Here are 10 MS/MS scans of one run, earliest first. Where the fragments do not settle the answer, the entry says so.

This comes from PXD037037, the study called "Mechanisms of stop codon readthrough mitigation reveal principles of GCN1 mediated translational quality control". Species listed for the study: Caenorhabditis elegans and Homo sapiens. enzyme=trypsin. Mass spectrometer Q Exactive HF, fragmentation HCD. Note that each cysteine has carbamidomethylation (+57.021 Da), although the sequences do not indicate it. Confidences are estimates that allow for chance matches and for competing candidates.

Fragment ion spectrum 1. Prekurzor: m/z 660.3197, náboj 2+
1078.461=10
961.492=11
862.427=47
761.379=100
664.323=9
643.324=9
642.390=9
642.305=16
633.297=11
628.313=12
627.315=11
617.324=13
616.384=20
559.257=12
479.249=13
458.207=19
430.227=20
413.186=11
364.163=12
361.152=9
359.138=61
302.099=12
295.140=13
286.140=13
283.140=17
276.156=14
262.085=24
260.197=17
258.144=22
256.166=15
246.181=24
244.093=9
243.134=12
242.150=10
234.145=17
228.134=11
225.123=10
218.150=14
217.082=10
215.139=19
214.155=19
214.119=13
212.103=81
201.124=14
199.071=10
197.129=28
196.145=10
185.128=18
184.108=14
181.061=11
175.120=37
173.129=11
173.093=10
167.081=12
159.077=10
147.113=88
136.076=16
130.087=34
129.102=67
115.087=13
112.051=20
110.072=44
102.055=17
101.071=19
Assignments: none made
Assignment: not identified

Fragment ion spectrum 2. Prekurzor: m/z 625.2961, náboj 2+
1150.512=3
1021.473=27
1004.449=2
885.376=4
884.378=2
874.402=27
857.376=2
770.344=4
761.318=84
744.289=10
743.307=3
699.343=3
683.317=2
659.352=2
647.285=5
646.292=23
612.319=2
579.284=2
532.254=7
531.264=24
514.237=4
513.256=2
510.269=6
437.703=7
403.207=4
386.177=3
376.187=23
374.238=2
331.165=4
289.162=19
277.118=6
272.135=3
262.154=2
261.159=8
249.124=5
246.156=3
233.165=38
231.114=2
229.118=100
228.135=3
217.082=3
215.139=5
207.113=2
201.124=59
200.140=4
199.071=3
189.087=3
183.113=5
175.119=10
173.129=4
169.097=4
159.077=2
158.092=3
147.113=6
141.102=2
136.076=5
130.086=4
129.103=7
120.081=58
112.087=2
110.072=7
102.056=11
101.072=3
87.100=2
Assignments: none made
Assignment: not identified

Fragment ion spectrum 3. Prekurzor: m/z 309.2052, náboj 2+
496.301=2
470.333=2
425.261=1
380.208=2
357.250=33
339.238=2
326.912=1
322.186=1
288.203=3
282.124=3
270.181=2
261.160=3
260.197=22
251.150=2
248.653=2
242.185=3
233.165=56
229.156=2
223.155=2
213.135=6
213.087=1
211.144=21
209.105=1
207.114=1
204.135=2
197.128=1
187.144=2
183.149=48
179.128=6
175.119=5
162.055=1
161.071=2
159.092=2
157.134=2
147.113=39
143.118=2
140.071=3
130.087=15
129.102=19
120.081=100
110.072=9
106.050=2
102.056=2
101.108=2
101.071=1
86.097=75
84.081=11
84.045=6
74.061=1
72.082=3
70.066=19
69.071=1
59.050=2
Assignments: none made
Assignment: unknown

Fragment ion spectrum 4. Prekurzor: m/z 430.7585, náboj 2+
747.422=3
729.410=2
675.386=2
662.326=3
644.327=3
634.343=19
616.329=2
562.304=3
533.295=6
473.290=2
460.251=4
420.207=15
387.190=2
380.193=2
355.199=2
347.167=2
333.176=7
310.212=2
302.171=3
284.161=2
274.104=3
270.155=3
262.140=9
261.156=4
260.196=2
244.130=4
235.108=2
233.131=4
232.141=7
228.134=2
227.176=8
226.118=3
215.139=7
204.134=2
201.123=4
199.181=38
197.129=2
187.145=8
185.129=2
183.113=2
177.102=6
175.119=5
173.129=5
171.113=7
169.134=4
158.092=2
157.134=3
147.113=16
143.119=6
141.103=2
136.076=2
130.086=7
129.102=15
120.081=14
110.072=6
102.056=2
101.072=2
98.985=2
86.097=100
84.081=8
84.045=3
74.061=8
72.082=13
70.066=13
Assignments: 147.113: y(1)+ | 262.140: y(2)+ | 333.176: y(3)+ | 420.207: y(4)+ | 533.295: y(5)+ | 634.343: y(6)+ | 747.422: y(7)+ | 227.176: b(2)+ | 129.102: y(1)-H2O+ | 130.086: y(1)-NH3+ | 244.130: y(2)-H2O+ | 616.329: y(6)-H2O+ | 729.410: y(7)-H2O+ | 310.212: b(3)-H2O+ | 199.181: a(2)+ | 173.129: internal-LS-CO | 183.113: internal-LS-H2O | 187.145: internal-LT-CO | 197.129: internal-LT-H2O | 201.123: internal-LS | 215.139: internal-LT | 274.104: internal-SAD | 284.161: internal-TLS-H2O | 302.171: internal-TLS | 387.190: internal-LSAD | 74.061: imm T | 84.081: imm K-NH3 | 86.097: imm L/I
Assignment: LLTLSADK
How sure: 0.99
Mods: none
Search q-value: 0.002
Protein: S5 DRBM domain-containing protein (sel-1, G5EFG0)

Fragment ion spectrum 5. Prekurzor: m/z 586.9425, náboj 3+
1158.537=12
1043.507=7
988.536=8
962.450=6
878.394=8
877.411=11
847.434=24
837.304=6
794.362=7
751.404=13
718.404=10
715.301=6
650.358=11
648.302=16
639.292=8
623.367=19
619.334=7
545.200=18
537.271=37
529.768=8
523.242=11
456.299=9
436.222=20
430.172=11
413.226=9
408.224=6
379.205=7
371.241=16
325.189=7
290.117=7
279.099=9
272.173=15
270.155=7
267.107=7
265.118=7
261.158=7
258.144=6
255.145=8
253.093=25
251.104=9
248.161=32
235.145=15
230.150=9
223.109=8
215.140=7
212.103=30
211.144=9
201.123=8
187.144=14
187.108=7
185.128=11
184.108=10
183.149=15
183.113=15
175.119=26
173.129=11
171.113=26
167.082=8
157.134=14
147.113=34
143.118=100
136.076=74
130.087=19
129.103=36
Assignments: none made
Assignment: unknown

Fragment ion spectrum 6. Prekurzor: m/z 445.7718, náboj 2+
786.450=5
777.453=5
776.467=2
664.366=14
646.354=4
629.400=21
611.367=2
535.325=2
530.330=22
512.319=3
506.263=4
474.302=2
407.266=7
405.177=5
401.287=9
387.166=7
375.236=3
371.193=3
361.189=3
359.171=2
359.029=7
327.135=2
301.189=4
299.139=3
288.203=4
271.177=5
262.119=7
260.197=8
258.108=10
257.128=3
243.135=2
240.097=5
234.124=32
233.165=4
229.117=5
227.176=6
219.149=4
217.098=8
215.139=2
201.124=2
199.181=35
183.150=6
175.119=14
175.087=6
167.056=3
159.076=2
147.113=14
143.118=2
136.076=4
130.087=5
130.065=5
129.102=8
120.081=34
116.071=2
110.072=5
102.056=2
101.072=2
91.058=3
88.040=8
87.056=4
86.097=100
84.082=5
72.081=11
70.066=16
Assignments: 147.113: y(1)+ | 260.197: y(2)+ | 407.266: y(3)+ | 535.325: y(4)+ | 664.366: y(5)+ | 777.453: y(6)+ | 227.176: b(2)+ | 129.102: y(1)-H2O+ | 130.087: y(1)-NH3+ | 646.354: y(5)-H2O+ | 199.181: a(2)+ | 215.139: internal-IE-CO | 240.097: internal-EQ-H2O | 243.135: internal-IE | 258.108: internal-EQ | 371.193: internal-IEQ | 387.166: internal-EQF-H2O | 405.177: internal-EQF | 84.082: imm K-NH3 | 86.097: imm L/I | 101.072: imm Q | 102.056: imm E | 120.081: imm F
Assignment: LIEQFLK
How sure: 0.95
Mods: none
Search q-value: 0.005
Protein: Smu-1 suppressor of mec-8 and unc-52 protein (smu-1, G5EEG7)

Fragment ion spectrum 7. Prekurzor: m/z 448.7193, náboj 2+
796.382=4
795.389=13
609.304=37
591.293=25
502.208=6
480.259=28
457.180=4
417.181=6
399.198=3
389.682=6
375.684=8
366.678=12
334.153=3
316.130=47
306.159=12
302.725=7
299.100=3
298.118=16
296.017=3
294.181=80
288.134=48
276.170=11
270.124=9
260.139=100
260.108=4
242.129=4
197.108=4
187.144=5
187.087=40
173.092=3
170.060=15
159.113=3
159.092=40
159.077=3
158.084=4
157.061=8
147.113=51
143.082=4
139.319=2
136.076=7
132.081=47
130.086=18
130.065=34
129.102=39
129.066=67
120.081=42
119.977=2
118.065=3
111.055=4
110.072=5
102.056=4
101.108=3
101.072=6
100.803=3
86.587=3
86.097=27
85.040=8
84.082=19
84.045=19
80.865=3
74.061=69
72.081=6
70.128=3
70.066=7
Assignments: none made
Assignment: not identified

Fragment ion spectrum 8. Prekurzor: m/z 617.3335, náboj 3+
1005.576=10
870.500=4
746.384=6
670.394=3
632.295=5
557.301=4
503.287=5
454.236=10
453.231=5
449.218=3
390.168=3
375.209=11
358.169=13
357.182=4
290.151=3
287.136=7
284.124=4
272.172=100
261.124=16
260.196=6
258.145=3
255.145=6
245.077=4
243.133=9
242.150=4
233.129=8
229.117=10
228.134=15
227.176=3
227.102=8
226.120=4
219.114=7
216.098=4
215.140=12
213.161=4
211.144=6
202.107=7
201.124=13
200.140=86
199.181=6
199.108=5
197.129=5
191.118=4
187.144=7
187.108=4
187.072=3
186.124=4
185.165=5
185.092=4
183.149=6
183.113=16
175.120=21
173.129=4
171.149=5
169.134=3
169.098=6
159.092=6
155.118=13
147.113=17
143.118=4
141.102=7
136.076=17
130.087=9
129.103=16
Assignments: none made
Assignment: unassigned

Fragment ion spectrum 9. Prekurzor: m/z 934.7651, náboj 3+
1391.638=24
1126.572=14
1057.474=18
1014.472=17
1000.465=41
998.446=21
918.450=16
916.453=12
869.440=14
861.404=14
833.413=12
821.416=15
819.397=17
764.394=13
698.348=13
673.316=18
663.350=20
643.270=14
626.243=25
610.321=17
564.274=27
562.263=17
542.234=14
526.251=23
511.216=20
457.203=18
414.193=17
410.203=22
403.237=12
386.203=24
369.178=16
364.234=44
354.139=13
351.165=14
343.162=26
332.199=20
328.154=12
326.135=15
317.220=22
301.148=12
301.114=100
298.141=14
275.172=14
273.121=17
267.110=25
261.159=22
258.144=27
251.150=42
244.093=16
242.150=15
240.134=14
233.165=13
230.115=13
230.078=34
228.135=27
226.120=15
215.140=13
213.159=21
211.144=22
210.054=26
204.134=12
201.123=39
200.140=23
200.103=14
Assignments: none made
Assignment: no confident match

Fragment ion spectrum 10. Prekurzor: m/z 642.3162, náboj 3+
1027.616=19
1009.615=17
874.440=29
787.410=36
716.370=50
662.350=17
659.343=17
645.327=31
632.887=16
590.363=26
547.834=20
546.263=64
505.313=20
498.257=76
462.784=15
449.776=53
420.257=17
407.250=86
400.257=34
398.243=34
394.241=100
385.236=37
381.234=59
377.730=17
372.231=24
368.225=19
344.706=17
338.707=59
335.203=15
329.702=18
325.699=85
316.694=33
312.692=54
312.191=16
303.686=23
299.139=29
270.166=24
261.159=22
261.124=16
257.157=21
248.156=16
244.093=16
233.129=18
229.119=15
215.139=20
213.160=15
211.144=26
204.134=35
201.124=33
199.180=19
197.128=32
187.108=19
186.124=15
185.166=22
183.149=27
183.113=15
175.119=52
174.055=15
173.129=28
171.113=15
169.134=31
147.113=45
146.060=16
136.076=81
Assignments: none made
Assignment: no reliable match